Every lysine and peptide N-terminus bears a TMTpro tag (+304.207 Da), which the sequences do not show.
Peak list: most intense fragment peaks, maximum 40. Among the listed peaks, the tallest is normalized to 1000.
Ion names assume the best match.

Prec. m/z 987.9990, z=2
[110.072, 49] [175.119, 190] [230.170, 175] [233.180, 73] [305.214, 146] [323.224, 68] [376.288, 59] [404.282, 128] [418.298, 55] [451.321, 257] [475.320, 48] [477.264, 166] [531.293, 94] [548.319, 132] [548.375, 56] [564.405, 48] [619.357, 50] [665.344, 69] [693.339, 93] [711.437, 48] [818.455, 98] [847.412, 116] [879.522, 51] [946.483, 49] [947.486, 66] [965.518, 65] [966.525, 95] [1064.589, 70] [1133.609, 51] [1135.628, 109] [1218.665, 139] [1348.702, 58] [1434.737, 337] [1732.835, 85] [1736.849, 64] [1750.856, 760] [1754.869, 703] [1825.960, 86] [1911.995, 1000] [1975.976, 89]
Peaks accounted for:
175.12  y(1)
548.32  y(4)
619.36  y(5)
818.46  y(8)
965.52  y(9)
1064.59  y(10)
1135.63  y(11)
477.26  b(2)
693.34  b(4)
531.29  y(4)-NH3
1218.67  y(12)-CH4SO
1434.74  y(14)-CH4SO
847.41  b(6)-CH4SO
946.48  b(7)-CH4SO
665.34  a(4)
305.21  intact tag
Proposed sequence: GDSEM[Oxidation]AVFGAAAPYLR
Est. probability: 99%
Molecular formula: C81[13C]7H136N20[15N]2O27S; Calculated mass: 1973.9842 Da; Intensity explained: 32%; Cleavages seen: 9 of 15; Source protein: Myosin-7 (MYH7, P12883); Measured neutral mass: 1973.983 Da; Order not shown by the fragments: G1-D2, S3-E4, G9-A11, P13-L15

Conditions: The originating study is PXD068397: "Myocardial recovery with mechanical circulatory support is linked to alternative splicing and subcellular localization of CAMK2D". Taxon: Homo sapiens. Digestion protease: trypsin. The experiment used Q Exactive HF-X as its mass spectrometer. Processing: isotope clusters collapsed and converted to charge 1; other peaks left as measured.